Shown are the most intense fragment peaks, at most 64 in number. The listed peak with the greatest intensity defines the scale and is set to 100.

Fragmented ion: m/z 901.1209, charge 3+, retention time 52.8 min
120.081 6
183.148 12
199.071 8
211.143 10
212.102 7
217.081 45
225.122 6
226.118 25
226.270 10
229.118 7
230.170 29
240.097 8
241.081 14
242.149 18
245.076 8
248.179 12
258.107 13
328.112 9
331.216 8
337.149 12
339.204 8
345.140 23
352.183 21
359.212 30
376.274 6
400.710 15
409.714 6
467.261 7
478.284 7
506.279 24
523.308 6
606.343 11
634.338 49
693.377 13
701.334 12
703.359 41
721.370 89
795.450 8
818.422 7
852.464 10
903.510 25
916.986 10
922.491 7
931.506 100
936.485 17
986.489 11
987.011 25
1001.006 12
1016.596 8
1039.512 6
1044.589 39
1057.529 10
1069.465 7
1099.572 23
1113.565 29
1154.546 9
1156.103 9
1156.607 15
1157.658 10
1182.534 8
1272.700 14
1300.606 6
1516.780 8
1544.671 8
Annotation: 986.489: y8, 1057.529: y9 +A, 1300.606: y11 +DQ, 1544.671: y13 +DE, 359.212: b1 +[TMT6plex]-E, 506.279: b2 +F, 634.338: b3 +Q, 721.370: b4 +S, 818.422: b5 +P, 931.506: b6 +L, 1044.589: b7 +I, 1272.700: b9 +LD, 1516.780: b11 +ED, 936.485: b14^2+ +QAR, 1001.006: b15^2+ +E, 1113.565: b17^2+ +PQ, 217.081: y2-18, 345.140: y3-18, 1039.512: y9-18, 703.359: b4-18, 331.216: a1, 478.284: a2, 606.343: a3, 693.377: a4, 903.510: a6, 1016.596: a7, 183.148: int PL-28, 211.143: int PL, 226.118: int PQ, 229.118: int LD, 240.097: int QE-18, 242.149: int QL, 245.076: int DE, 258.107: int QE, 339.204: int PQL, 467.261: int PQLQ, 120.081: Imm-F, 230.170: intact tag
Match: [TMT6plex]-EFQSPLILDEDQAREPQLQES, probability 99%
Elemental formula: C114[13C]4H186N29[15N]O42 | Monoisotopic mass: 2700.3445 Da | Precursor mass error: -1.4 ppm | Share of listed intensity explained: 73% | Cleavages seen: 16 of 20 | Taxon: Homo sapiens | Stretches of unproven order: P16-Q17, L18-S21

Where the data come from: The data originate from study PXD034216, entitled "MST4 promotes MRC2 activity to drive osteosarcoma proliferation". Organism of origin: Homo sapiens. Peptides were produced with trypsin as the protease. For these measurements the instrument was Orbitrap Fusion and fragmentation was done by HCD.